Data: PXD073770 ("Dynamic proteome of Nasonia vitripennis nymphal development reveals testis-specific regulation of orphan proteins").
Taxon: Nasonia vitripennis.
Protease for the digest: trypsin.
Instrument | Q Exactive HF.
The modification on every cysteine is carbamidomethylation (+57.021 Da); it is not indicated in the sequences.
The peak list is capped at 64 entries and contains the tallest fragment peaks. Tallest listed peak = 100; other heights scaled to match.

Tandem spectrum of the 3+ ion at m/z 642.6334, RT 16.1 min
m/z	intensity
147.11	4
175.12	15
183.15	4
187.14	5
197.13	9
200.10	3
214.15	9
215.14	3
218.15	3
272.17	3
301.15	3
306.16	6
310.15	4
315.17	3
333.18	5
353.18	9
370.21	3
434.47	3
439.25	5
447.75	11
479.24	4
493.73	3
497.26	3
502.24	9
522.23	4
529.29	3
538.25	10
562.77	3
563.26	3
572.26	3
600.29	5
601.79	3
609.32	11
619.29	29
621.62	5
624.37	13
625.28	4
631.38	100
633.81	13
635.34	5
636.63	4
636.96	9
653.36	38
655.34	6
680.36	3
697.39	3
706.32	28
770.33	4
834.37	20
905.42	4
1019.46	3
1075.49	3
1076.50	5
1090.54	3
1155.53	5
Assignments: 175.12 [y1 +R], 306.16 [y2 +M], 522.23 [y4 +SE], 619.29 [y5 +P], 310.15 [y5 2+], 706.32 [y6 +S], 834.37 [y7 +Q], 905.42 [y8 +A], 1019.46 [y9 +N], 370.21 [b3 +QLQ], 770.33 [y14-NH3 2+], 353.18 [b3-NH3], 502.24 [b9-H2O 2+], 1075.49 [b10-NH3], 538.25 [b10-NH3 2+], 601.79 [b11-H2O 2+], 214.15 [a2], 636.63 [p-H2O 3+], 636.96 [p-NH3 3+]
Peptide candidates:
#1 QLQQQHGSNAQSPSEMR (0.99)
PTMs: none; Formula: C76H124N28O29S; Precursor mass error: -1.3 ppm; Explained intensity: 36%; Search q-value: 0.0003; Precursor neutral mass: 1924.878 Da; Residues whose order the peaks leave open: Q1-Q3, Q4-S8, S14-E15